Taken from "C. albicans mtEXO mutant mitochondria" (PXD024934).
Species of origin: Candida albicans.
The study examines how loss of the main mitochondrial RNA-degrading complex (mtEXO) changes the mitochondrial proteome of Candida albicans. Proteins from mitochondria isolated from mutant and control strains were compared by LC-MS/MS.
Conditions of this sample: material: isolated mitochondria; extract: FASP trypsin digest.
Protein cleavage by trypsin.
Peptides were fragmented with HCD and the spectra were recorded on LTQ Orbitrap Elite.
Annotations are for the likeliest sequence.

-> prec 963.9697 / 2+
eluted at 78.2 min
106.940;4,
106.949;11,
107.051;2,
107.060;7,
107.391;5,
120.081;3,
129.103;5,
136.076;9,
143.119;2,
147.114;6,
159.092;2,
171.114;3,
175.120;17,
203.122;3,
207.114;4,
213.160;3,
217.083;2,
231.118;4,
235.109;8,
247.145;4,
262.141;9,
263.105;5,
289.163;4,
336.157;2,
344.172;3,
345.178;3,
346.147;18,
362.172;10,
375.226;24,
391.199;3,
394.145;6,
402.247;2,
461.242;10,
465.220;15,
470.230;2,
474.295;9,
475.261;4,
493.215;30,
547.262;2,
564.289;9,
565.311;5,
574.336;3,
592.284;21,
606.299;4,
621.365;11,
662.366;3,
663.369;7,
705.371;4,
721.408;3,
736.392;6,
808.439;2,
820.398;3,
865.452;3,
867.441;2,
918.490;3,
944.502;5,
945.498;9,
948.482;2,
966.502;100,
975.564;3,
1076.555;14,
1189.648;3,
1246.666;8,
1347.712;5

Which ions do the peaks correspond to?
175.12: y(1)
289.16: y(2)
402.25: y(3)
565.31: y(4)
721.41: y(6)
808.44: y(7)
865.45: y(8)
1076.56: y(10)
1189.65: y(11)
1246.67: y(12)
1347.71: y(13)
235.11: b(2)
336.16: b(3)
944.50: y(9)-H2O
945.50: y(9)-NH3
207.11: a(2)
136.08: imm Y

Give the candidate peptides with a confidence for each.
YATDETGLNPGSGVYLNR
Confidence in the match: confident, 99%

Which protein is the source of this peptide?
ethanolamine-phosphate cytidylyltransferase (MUQ1, A0A1D8PG14), residues 172 to 189.

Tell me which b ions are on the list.
b2 and b3.

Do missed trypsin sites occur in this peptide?
Zero missed sites.